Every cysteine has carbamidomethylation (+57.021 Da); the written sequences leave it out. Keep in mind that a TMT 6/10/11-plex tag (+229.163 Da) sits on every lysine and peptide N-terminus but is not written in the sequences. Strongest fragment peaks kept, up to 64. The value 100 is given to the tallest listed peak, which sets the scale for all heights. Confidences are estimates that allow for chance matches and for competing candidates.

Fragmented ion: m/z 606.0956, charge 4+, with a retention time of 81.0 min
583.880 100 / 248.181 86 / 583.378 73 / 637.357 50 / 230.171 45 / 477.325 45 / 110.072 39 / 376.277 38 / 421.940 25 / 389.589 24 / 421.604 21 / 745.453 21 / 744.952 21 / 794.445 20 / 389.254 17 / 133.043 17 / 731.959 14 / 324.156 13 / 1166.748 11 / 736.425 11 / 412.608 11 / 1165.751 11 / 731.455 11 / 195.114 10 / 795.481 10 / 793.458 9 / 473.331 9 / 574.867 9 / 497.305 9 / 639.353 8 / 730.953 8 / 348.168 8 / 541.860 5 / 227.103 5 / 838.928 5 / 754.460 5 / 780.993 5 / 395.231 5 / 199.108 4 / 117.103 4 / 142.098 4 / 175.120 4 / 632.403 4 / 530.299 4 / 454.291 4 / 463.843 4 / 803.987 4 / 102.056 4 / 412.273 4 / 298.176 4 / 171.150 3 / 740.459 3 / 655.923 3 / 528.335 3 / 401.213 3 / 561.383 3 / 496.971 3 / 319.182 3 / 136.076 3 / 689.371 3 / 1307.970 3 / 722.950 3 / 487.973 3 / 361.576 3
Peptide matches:
#1 KRPLET(ph)PPEVVCTK (near certain)
PTMs: phosphorylation on T6 | Formula: C96[13C]12H185N23[15N]3O31PS | Calculated mass: 2420.3471 Da | Precursor error: +2.6 ppm | Intensity explained: 51% | Bonds covered: 5 of 13 | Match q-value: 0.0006 | Source protein: RNA-binding protein Nova-2 (Nova2, A0A1W2P872) | Location: 10-23 | Taxon: Mus musculus | Observed mass: 2420.353 Da
Assigned peaks:
583.880 100 b6-H3PO4^2+ isotope / 248.181 86 unassigned / 583.378 73 b6-H3PO4^2+ / 637.357 50 y3 / 230.171 45 tag ion / 477.325 45 y2 / 110.072 39 unassigned / 376.277 38 y1 / 421.940 25 unassigned / 389.589 24 unassigned / 421.604 21 unassigned / 745.453 21 b9-H3PO4^2+ isotope / 744.952 21 b9-H3PO4^2+ / 794.445 20 unassigned / 389.254 17 unassigned / 133.043 17 immonium C(cam) / 731.959 14 unassigned / 324.156 13 int. PPE / 1166.748 11 b6-H3PO4 isotope / 736.425 11 y4 / 412.608 11 unassigned / 1165.751 11 b6-H3PO4 / 731.455 11 unassigned / 195.114 10 unassigned / 795.481 10 unassigned / 793.458 9 unassigned / 473.331 9 unassigned / 574.867 9 unassigned / 497.305 9 unassigned / 639.353 8 unassigned / 730.953 8 unassigned / 348.168 8 unassigned / 541.860 5 b5^2+ / 227.103 5 unassigned / 838.928 5 unassigned / 754.460 5 unassigned / 780.993 5 unassigned / 395.231 5 unassigned / 199.108 4 unassigned / 117.103 4 unassigned / 142.098 4 unassigned / 175.120 4 unassigned / 632.403 4 unassigned / 530.299 4 unassigned / 454.291 4 unassigned / 463.843 4 unassigned / 803.987 4 unassigned / 102.056 4 immonium E / 412.273 4 unassigned / 298.176 4 unassigned / 171.150 3 unassigned / 740.459 3 unassigned / 655.923 3 unassigned / 528.335 3 unassigned / 401.213 3 unassigned / 561.383 3 unassigned / 496.971 3 unassigned / 319.182 3 y3^2+ / 136.076 3 unassigned / 689.371 3 unassigned / 1307.970 3 unassigned / 722.950 3 unassigned / 487.973 3 unassigned / 361.576 3 b5^3+

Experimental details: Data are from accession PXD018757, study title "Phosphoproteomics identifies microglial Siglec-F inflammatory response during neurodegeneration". Species: Mus musculus. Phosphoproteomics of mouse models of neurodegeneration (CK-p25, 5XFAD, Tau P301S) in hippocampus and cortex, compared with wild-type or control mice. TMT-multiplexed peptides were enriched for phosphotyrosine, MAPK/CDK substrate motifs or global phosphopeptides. Sample conditions: method: TMT labelled, phosphopeptide enrichment, LC-MS/MS. The protease used was trypsin. These are HCD spectra.